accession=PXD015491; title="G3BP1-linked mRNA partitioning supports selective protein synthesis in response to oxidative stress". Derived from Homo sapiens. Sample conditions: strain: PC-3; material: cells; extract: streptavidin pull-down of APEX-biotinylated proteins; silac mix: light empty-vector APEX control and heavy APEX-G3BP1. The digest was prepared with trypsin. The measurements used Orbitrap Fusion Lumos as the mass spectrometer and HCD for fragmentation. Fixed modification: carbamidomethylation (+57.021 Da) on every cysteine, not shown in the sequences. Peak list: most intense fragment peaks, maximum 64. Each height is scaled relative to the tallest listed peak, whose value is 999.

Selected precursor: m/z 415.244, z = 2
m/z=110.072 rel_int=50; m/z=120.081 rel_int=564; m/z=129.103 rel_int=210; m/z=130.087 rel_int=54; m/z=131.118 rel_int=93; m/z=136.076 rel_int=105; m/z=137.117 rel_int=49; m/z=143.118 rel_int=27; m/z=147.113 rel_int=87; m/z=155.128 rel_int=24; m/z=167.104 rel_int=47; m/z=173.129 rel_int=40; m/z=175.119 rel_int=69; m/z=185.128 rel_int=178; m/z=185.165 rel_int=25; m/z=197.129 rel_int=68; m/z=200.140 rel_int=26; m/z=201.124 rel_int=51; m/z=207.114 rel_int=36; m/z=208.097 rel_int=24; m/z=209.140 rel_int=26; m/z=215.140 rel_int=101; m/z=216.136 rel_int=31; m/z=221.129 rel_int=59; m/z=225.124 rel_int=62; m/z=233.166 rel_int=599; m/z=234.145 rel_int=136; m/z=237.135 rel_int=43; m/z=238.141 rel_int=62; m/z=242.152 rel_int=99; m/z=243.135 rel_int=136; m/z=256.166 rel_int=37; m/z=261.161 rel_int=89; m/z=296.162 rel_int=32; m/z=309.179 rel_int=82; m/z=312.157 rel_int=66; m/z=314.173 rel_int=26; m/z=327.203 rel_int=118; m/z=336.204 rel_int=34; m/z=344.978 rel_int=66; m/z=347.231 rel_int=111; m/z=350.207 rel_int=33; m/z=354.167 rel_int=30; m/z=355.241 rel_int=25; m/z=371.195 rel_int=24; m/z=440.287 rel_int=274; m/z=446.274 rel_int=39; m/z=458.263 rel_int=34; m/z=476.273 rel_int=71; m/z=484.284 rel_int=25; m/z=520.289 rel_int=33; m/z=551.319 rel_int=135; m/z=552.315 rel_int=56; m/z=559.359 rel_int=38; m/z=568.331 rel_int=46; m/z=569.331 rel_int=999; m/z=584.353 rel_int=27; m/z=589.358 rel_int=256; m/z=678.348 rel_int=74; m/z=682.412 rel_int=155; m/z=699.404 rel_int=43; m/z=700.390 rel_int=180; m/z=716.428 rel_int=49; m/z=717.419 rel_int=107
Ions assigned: 569.331 (y(5)) | 233.166 (a(2)) | 120.081 (F immonium) | 440.287 (y(4)) | 185.128 (y(1)) | 682.412 (y(6)) | 243.135 (internal IE) | 551.319 (y(5)-H2O) | 327.203 (y(3)) | 215.140 (internal IE-CO) | 261.161 (b(2)) | 225.124 (internal IE-H2O) | 256.166 (y(2)) | 296.162 (internal EIA-H2O) | 314.173 (internal EIA)
Assignment: FIEIAAR(+10.01)
Match confidence: secure, 99%
Other possibilities: nothing close
Mods: a heavy SILAC label on R7
Chemical formula: C32[13C]6H62N6[15N]4O10
Theoretical neutral mass: 828.4733 Da
Share of listed intensity explained: 53%
Cleavages seen: 6 of 6
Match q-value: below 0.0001
Protein match: Heterogeneous nuclear ribonucleoprotein U (HNRNPU, Q00839)
Organism: Homo sapiens
Measured neutral mass: 828.473 Da